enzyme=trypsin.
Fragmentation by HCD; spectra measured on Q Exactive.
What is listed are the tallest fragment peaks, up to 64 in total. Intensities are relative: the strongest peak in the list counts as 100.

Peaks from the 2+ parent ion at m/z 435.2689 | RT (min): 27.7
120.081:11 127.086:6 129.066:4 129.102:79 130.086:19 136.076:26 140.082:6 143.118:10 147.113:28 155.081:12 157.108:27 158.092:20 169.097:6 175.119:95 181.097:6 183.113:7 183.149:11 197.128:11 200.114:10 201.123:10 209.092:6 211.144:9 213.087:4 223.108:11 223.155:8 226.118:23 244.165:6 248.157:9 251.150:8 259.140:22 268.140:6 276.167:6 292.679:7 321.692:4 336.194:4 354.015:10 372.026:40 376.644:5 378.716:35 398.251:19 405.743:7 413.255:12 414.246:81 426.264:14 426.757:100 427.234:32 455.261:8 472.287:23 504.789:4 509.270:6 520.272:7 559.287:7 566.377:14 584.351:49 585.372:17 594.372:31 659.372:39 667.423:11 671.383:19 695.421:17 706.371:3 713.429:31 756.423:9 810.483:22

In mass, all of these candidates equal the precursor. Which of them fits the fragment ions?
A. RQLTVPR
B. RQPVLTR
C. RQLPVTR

C, peptide RQLPVTR. A count of matched b and y ions gives 6 for A, 6 for B and 9 for C.

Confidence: 0.99
Assigned peaks: {"y1-H2O": 157.108, "y1-NH3": 158.092, "y1": 175.119, "b4++": 248.157, "y2-NH3": 259.140, "b2-NH3": 268.140, "y2": 276.167, "b3": 398.251, "prec-H2O++": 426.264, "prec-NH3++": 426.757, "y4-NH3": 455.261, "y4": 472.287, "a5": 566.377, "y5": 585.372, "b5": 594.372, "a6": 667.423, "b6": 695.421, "y6": 713.429}